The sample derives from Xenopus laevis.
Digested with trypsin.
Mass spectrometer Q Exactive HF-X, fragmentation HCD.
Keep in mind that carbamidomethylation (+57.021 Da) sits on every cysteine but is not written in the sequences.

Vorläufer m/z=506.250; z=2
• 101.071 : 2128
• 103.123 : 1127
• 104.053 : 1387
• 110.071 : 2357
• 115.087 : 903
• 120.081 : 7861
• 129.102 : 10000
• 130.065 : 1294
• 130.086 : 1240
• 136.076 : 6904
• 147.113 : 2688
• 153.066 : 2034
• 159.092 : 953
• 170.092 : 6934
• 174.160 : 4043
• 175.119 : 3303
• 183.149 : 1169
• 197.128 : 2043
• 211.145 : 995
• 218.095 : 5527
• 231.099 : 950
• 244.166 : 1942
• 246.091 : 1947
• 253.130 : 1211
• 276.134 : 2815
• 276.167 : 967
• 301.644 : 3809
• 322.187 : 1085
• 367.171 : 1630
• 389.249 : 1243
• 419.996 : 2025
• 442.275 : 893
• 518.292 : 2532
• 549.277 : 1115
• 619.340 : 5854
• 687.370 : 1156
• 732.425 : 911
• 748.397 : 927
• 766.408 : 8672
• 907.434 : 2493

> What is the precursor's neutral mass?
1010.485 Da, from (m/z − 1.00728) × 2.

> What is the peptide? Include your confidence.
NMFTELTR
Confidence in the match: 99%

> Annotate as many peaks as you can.
104.053 imm(M); 120.081 imm(F); 175.119 y1; 218.095 a2; 246.091 b2; 276.167 y2; 389.249 y3; 518.292 y4; 619.340 y5; 748.397 y6-H2O; 766.408 y6